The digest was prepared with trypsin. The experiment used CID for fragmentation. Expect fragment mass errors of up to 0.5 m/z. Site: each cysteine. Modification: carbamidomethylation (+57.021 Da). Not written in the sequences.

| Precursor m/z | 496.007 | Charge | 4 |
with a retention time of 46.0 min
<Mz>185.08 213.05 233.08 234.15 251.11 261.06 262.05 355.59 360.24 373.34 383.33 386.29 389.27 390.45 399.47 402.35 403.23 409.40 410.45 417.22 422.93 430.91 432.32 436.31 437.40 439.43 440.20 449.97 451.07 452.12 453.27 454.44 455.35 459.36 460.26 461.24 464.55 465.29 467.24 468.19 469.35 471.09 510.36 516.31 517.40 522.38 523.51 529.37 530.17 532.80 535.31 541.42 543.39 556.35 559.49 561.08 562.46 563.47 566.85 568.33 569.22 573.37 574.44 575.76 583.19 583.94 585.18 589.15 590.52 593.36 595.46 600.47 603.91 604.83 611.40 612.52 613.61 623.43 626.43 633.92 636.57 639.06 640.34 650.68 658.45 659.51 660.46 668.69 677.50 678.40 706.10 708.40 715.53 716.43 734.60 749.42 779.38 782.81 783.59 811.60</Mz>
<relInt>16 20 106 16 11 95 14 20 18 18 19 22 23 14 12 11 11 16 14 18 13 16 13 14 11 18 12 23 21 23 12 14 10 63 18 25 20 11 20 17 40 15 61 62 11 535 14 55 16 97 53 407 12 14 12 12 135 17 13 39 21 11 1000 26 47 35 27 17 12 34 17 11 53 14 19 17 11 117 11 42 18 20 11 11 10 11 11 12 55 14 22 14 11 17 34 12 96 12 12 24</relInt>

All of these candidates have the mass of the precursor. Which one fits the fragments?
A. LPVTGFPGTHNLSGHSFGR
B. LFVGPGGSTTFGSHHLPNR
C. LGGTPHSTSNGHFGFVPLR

Candidate B. Number of matched b and y ions: 9 for A, 26 for B and 12 for C.

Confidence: 99%
Annotated peaks: 233.08 (a2); 261.06 (b2); 386.29 (y3); 522.38 (y15+++); 541.42 (y16+++); 574.44 (y17+++ or y10-H2O++); 623.43 (y18+++); 633.92 (y11++); 677.50 (y12++); 706.10 (y13++); 734.60 (y14++); 811.60 (y16++)